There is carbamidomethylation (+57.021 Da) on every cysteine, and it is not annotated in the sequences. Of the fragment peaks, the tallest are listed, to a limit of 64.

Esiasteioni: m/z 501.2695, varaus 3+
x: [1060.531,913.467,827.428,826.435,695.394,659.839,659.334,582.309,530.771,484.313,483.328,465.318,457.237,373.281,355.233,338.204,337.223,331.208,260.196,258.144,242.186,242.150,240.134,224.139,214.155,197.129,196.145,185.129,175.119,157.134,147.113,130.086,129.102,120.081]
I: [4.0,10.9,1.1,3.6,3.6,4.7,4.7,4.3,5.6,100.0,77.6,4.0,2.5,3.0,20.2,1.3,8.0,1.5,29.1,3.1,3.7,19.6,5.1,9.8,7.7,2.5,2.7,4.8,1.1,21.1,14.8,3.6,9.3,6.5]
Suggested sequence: ALGSLFSMLNHGVR
Est. probability: 98%
Modified residues: none; Formula: C66H108N20O18S; Calculated mass: 1500.7871 Da; Precursor error: -0.3 ppm; Explained intensity: 31%; From protein: Dynein heavy chain, cytoplasmic (NEZAVI_LOCUS2277, A0A9P0DZZ6); Residues: 2449-2462; Species: Nezara viridula; Measured neutral mass: 1500.787 Da; Order taken from the database: A1-L2, S4-L5, N10-H11, G12-V13
Assignments: immonium F 120.08, a2 157.13, y1 175.12, b2 185.13, a3 214.16, b3-H2O 224.14, int(LGS-H2O) 240.13, b3 242.15, int(LGS) 258.14, y3 331.21, y8++ 457.24, y9++ 530.77, y5 582.31, y12++ 659.33, y12++ 13C 659.84, y6 695.39, y7 826.44, y8 913.47, y9 1060.53

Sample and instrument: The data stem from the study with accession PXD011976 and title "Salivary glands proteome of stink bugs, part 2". Organism: Nezara viridula. Sample conditions: material: salivary glands; sex and stage: mature female; extract: soluble protein extract, trypsin digest. Proteins were proteolysed with trypsin. For these measurements the instrument was Q Exactive Plus.